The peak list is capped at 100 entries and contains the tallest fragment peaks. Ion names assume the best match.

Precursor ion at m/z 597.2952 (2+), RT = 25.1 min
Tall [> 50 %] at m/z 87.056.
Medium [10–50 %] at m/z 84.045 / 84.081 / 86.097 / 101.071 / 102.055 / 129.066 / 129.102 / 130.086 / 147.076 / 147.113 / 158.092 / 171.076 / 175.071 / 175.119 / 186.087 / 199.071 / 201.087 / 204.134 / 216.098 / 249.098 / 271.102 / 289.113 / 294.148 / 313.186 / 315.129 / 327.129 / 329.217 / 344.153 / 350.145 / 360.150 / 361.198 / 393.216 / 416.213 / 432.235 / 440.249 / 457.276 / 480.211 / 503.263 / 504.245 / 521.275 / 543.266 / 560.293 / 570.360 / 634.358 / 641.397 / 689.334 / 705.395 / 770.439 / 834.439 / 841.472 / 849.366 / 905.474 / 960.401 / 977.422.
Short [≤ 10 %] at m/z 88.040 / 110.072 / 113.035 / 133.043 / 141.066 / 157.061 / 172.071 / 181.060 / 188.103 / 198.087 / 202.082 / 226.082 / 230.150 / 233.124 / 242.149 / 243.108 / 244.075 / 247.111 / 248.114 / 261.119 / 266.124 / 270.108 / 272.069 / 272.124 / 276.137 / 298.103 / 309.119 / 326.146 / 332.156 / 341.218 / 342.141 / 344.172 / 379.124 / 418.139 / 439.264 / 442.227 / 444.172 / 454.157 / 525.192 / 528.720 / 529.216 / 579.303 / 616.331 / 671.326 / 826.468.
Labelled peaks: 147.113 [y1] | 294.148 [y2] | 393.216 [y3] | 521.275 [y4] | 634.358 [y5] | 705.395 [y6] | 834.439 [y7] | 905.474 [y8] | 175.071 [b2] | 289.113 [b3] | 360.150 [b4] | 129.102 [y1-H2O] | 130.086 [y1-NH3] | 230.150 [y2-CH4SO] | 276.137 [y2-H2O] | 329.217 [y3-CH4SO] | 457.276 [y4-CH4SO] | 503.263 [y4-H2O] | 504.245 [y4-NH3] | 570.360 [y5-CH4SO] | 641.397 [y6-CH4SO] | 770.439 [y7-CH4SO] | 841.472 [y8-CH4SO] | 157.061 [b2-H2O] | 271.102 [b3-H2O] | 342.141 [b4-H2O] | 147.076 [a2] | 261.119 [a3] | 332.156 [a4] | 272.124 [internal AEA] | 313.186 [internal AIQ] | 315.129 [internal NAE] | 341.218 [internal IQV] | 442.227 [internal EAIQ] | 84.045 [Imm-E-H2O] | 84.081 [Imm-K-NH3] | 86.097 [Imm-L/I] | 87.056 [Imm-N] | 101.071 [Imm-Q] | 102.055 [Imm-E]
Call: SSNAEAIQVM(ox)K
Assignment confidence: 99%
Modified residues: oxidation on M10; Molecular formula: C48H84N14O19S; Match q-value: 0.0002
Further peaks fit a co-eluting peptide: TNQC(cam)EQAWR, 2+, precursor 596.76. Ions: 175.119 [y1] | 216.098 [b2] | 344.153 [b3] | 361.198 [y2] | 432.235 [y3] | 560.293 [y4] | 689.334 [y5] | 849.366 [y6] | 977.422 [y7]

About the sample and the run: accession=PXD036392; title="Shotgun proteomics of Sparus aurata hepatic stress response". Biological source: Sparus aurata. Proteins were digested with trypsin. Instrument for these spectra: Q Exactive.